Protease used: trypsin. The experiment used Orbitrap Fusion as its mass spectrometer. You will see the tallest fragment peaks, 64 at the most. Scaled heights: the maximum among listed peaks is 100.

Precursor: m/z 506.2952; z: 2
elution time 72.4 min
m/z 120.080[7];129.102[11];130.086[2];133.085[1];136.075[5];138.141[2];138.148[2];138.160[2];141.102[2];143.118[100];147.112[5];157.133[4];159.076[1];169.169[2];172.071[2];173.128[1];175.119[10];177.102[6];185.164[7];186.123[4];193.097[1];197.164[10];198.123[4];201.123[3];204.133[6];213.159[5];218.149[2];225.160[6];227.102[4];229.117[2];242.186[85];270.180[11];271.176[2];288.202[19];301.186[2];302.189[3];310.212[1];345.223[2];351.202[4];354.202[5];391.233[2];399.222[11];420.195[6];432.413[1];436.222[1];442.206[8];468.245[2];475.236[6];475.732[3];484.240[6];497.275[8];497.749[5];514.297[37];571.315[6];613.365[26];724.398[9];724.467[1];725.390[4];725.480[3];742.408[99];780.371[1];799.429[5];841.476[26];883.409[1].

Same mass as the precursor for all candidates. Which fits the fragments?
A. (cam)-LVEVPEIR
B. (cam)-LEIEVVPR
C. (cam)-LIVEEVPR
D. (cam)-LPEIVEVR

The answer is (cam)-LVEVPEIR, option A. Matches (b and y ions) = 8 for A, 2 for B, 2 for C and 2 for D.

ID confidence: high
Explained peaks:
y_1+ 175.119
y_2+ 288.202
y_4+ 514.297
y_5+ 613.365
y_6+ 742.408
y_7+ 841.476
b_2+ 270.180
b_3+ 399.222
y_2-NH3+ 271.176
y_4-NH3+ 497.275
a_1+ 143.118
a_2+ 242.186
internal VE-CO 201.123
internal PE 227.102
internal VE 229.117